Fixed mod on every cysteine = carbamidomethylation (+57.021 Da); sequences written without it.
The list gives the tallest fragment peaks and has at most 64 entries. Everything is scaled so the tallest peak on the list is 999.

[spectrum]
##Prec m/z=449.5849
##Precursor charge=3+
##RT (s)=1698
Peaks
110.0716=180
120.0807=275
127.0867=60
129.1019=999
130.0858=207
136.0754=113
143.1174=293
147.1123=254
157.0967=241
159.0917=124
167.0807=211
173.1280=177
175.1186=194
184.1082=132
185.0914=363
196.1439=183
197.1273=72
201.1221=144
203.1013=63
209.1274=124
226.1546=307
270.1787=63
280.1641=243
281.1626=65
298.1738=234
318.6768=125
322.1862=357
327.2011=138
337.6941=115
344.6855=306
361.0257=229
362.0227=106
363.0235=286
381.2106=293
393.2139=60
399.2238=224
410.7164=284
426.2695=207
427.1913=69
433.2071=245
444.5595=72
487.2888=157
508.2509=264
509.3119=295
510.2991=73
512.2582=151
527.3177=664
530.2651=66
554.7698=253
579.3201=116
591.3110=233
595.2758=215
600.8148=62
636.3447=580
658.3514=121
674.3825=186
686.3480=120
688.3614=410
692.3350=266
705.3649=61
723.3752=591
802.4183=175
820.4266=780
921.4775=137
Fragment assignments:
m/z 120.0807: immonium F
m/z 129.1019: y1-H2O
m/z 130.0858: y1-NH3
m/z 147.1123: y1
m/z 157.0967: b3 2+
m/z 209.1274: b2-NH3
m/z 226.1546: b2
m/z 280.1641: PSL-H2O internal
m/z 281.1626: y4-H2O 2+
m/z 298.1738: PSL internal
m/z 318.6768: y5 2+
m/z 399.2238: PSLT internal
m/z 410.7164: y7 2+
m/z 426.2695: b4
m/z 509.3119: b5-H2O
m/z 527.3177: b5
m/z 579.3201: y4
m/z 600.8148: b11 2+
m/z 636.3447: y5
m/z 705.3649: y6-H2O
m/z 723.3752: y6
m/z 802.4183: y7-H2O
m/z 820.4266: y7
m/z 921.4775: y8
Possible sequences: {"KPSLTPSGEFRK": "99%"}
Modified residues: none
Share of listed intensity explained: 50%
Bonds covered: 8 of 11
Protein: Nuclear pore complex protein Nup153 (NUP153, P49790)
Observed mass: 1345.733 Da
Residues whose order the peaks leave open: K1-P2, E9-R11

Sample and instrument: In terms of species, the sample is from Homo sapiens. Which fragmentation method? HCD.